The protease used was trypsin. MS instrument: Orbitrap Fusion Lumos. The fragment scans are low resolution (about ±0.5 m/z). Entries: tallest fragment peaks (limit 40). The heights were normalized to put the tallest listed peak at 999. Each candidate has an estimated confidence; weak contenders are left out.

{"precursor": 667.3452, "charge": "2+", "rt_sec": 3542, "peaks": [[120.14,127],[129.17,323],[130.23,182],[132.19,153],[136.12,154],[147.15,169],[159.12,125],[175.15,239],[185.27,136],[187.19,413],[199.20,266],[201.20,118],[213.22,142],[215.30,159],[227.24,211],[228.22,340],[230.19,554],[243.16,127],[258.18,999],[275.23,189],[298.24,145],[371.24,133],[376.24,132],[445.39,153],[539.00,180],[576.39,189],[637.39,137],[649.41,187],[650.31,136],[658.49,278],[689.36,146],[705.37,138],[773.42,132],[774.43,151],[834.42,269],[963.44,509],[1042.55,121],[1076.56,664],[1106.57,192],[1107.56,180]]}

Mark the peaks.
y1-H2O+: 129.17
y1+: 147.15
Imm-W: 159.12
a2+: 230.19
b2+: 258.18
y2+: 275.23
b3+: 371.24
y4+: 445.39
y9++: 539.00
y5+: 576.39
precursor-H2O++: 658.49
y6+: 705.37
y7+: 834.42
y8+: 963.44
y9+: 1076.56

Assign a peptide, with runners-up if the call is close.
AWLEEEMGIKK
Conf.: 0.99
Next best: nothing close